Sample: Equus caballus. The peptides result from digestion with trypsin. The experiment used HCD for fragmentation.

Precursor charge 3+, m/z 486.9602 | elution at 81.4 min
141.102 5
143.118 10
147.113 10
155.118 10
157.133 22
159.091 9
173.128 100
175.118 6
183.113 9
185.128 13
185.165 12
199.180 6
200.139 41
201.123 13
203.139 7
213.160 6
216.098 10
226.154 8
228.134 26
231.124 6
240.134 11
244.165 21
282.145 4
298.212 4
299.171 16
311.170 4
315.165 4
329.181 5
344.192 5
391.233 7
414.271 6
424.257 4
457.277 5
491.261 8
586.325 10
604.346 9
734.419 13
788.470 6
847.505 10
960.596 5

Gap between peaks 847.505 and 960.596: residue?
The match is leucine or isoleucine (L/I): gap 113.091, residue mass 113.084.

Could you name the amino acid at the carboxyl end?
K, that is, lysine.

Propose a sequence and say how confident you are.
SINIAILSQKFPK
Match probability: 0.99
Other possibilities: nothing close

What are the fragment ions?
173.13 is a2, 200.14 is internal IN-CO, 228.13 is internal IN, 157.13 is internal IA-CO, 244.17 is y2, 299.17 is internal NIA, 185.13 is internal IA, 201.12 is b2, 734.42 is y6, 847.51 is y7, 216.10 is internal SQ, 147.11 is y1, 183.11 is b2-H2O, 491.26 is internal SQKF, 226.15 is y2-H2O, 391.23 is y3, 344.19 is internal SQK, 457.28 is internal LSQK, 329.18 is internal LSQ, 960.60 is y8, 298.21 is internal IAI, 311.17 is internal LSQ-H2O, 315.17 is b3, 424.26 is y7++

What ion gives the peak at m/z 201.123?
The ion observed at m/z 201.123 is b2. It represents the first 2 residues (SI), charge 1+.

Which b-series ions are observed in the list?
b2 and b3.

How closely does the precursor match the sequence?
The theoretical m/z is 486.9608, which gives an error of -1.3 ppm.